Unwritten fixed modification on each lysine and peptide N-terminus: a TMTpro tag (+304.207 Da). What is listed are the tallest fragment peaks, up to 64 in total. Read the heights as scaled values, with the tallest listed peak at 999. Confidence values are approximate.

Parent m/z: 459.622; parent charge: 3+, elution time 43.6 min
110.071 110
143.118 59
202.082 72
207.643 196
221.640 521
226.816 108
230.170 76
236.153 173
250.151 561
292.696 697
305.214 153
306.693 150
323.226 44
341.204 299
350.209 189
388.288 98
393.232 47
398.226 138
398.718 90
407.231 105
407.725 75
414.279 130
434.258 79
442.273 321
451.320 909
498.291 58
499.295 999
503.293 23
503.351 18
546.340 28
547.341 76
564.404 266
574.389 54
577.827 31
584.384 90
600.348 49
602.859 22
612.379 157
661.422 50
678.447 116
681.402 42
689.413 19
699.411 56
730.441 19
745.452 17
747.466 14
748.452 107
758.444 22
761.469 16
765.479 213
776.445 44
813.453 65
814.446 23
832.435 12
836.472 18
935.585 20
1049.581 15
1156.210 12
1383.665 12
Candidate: HGISNLK
How sure: 0.99
Lower-ranked matches: none in contention
PTMs: only the fixed ones
Elemental formula: C49[13C]14H107N13[15N]4O16
Intensity explained: 73%
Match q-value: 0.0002
Measured neutral mass: 1375.844 Da
Residues the ladder does not order: none
Annotation:
* 110.07 = imm(H)
* 202.08 = SN internal
* 221.64 = b1²⁺
* 250.15 = b2²⁺
* 305.21 = intact tag
* 306.69 = b3²⁺
* 341.20 = b4-H2O²⁺
* 350.21 = b4²⁺
* 398.23 = b5-H2O²⁺
* 398.72 = b5-NH3²⁺
* 407.23 = b5²⁺
* 414.28 = a1
* 442.27 = b1
* 451.32 = y1
* 499.30 = b2
* 564.40 = y2
* 584.38 = a3
* 612.38 = b3
* 661.42 = y3-NH3
* 678.45 = y3
* 681.40 = b4-H2O
* 699.41 = b4
* 747.47 = y4-H2O
* 748.45 = y4-NH3
* 765.48 = y4
* 813.45 = b5
* 935.59 = y6

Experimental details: Digest: trypsin. For these measurements the instrument was Orbitrap Fusion Lumos.